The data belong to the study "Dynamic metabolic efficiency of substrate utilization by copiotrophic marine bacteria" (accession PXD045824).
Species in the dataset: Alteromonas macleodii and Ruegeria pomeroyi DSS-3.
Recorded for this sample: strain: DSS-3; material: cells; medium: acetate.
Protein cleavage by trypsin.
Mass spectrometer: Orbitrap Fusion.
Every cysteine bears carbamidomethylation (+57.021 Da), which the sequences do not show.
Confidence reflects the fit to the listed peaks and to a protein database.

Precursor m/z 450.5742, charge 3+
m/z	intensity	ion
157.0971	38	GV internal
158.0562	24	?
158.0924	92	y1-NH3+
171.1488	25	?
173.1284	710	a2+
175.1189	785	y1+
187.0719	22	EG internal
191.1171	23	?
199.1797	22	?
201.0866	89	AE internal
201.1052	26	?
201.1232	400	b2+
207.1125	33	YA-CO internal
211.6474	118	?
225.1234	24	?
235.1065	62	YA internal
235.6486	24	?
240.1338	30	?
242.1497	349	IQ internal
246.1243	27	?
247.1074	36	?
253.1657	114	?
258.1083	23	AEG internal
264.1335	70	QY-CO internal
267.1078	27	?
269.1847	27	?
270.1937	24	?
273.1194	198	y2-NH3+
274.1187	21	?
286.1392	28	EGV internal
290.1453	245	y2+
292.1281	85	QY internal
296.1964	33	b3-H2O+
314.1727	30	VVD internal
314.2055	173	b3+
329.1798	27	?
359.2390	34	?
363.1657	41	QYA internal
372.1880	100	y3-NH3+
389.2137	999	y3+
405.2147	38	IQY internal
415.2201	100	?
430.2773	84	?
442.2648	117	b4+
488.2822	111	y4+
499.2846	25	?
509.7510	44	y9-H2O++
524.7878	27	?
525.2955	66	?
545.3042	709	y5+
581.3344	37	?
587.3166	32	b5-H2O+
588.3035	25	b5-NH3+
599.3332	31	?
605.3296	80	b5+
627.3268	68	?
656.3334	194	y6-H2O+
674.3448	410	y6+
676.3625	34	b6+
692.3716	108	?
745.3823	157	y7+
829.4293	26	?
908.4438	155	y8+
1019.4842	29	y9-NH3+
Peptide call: SLIQYAEGVVDR
How sure: 0.99
Next best: none
Calculated monoisotopic mass: 1348.6987 Da; Error: +1.5 ppm; Explained intensity: 85%; Source protein: DUF502 domain-containing protein (SPO2062, Q5LRR3)
Another precursor seems to contribute: LRPMEVIEHFDGVVR/4 at m/z 449.99, with b2+ 270.19, y4+ 430.28, b5+ 627.33, y6+ 692.37, y7+ 829.43